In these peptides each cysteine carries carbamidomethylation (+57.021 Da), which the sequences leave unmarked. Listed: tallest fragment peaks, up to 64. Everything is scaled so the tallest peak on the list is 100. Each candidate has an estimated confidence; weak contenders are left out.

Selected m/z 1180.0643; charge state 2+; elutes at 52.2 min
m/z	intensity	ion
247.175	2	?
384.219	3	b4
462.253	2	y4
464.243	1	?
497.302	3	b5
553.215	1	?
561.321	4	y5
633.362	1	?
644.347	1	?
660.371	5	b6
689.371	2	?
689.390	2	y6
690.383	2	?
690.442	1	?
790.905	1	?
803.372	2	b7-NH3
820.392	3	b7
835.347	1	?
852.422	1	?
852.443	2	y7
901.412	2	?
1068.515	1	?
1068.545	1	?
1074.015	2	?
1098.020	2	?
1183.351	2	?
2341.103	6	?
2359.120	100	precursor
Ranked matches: {"NVGLLYCSAEANSQYQVDTVK": "65%", "NVGLIYCSAEANSQYQVDTVK": "25%"}
Neutral mass: 2358.114 Da

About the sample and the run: The peptides come from proteins digested with trypsin.